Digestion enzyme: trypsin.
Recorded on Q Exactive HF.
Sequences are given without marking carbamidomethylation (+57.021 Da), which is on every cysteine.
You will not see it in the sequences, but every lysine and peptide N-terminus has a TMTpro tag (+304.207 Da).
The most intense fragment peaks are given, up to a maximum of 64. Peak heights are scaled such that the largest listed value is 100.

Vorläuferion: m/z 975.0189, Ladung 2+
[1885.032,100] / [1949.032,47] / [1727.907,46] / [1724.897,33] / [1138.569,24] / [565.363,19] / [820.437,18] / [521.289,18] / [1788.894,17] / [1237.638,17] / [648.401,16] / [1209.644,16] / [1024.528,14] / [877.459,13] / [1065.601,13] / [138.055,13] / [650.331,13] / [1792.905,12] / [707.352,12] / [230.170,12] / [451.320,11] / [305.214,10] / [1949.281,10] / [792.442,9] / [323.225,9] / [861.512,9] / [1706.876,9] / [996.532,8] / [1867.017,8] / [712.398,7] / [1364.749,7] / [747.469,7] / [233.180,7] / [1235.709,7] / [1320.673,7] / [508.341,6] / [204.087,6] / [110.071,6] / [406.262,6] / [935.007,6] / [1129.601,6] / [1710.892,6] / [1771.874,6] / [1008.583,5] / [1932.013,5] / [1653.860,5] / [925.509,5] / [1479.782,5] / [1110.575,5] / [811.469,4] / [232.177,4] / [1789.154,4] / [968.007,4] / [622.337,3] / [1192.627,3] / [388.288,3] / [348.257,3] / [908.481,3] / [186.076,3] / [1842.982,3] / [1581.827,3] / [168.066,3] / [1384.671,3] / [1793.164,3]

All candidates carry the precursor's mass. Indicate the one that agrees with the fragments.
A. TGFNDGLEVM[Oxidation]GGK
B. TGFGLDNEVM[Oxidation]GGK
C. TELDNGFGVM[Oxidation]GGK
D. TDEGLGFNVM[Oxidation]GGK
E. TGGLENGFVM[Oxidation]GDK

D. Count the b and y ions that match: 9 for A, 9 for B, 11 for C, 17 for D and 2 for E.

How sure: 99%
Fragment annotation:
451.320 y1
508.341 y2
565.363 y3
712.398 y4
811.469 y5
925.509 y6
1129.601 y8
406.262 b1
521.289 b2
650.331 b3
707.352 b4
820.437 b5
877.459 b6
1024.528 b7
1138.569 b8
1237.638 b9
1384.671 b10
648.401 y4-CH4SO
747.469 y5-CH4SO
861.512 y6-CH4SO
908.481 y6-NH3
1008.583 y7-CH4SO
1065.601 y8-CH4SO
1235.709 y10-CH4SO
1364.749 y11-CH4SO
1479.782 y12-CH4SO
1320.673 b10-CH4SO
622.337 a3
792.442 a5
996.532 a7
1110.575 a8
1209.644 a9
1949.032 precursor
305.214 whole tag